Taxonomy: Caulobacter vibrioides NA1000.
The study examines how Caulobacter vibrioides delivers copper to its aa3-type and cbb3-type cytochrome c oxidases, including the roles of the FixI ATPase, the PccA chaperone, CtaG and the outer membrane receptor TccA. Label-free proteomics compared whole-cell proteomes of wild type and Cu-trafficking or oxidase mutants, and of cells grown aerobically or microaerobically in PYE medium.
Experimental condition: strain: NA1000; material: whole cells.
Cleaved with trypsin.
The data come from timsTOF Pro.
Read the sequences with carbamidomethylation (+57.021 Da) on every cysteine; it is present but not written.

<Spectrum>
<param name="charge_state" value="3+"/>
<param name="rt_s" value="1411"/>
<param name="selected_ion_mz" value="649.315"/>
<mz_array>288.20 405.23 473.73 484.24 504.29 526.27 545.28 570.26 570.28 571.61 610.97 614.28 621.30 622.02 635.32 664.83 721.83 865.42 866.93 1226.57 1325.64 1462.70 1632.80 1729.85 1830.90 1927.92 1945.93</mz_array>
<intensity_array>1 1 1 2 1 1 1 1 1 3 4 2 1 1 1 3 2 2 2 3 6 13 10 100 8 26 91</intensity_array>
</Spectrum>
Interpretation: DTPGIHVSGHPCRDELR (confidence 0.99)
Mods: only the fixed ones
Elemental formula: C80H128N28O27S
Calculated monoisotopic mass: 1944.9224 Da
Precursor neutral mass: 1944.923 Da
Order not shown by the fragments: G4-I5, G9-E15, L16-R17
Ions assigned:
y2: 288.20
b5: 484.24
internal-PGIHV: 504.29
y9²⁺: 570.28
y16³⁺: 610.97
b6: 621.30
y10: 1226.57
y11: 1325.64
y12: 1462.70
y14: 1632.80
y15: 1729.85
y16: 1830.90
precursor: 1945.93